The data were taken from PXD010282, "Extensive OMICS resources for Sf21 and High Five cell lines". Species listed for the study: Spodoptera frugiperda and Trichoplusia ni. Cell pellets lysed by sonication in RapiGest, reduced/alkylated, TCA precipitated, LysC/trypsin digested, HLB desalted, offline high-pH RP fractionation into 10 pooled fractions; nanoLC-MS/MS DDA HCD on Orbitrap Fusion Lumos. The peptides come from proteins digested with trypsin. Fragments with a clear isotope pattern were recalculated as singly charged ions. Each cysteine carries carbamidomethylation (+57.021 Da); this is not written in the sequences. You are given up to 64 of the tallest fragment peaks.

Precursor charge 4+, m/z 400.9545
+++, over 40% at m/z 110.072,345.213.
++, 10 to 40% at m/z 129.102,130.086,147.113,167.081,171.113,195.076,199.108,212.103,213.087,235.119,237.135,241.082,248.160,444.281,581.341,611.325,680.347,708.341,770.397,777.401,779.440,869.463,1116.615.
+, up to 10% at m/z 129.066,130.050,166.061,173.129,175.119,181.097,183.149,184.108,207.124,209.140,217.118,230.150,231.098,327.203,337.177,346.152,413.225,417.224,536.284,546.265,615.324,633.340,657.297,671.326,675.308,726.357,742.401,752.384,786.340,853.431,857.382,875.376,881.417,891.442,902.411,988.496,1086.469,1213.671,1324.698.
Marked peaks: y1 +K at 147.113; y2 +T at 248.160; y3 +P at 345.213; y4 +V at 444.281; y5 +H at 581.341; y7 +PT at 779.440; y10 +HVT at 1116.615; y11 +P at 1213.671; y1-H2O at 129.102; y1-NH3 at 130.086; y2-H2O at 230.150; y3-H2O at 327.203; y12-H2O at 1324.698; b2-H2O at 241.082; a2 at 231.098; Imm-H at 110.072
Sequence: EEEPHVTPTHVPTK (0.99)
Calculated monoisotopic mass: 1599.7893 Da
Residues the ladder does not order: H5-T7, P8-T9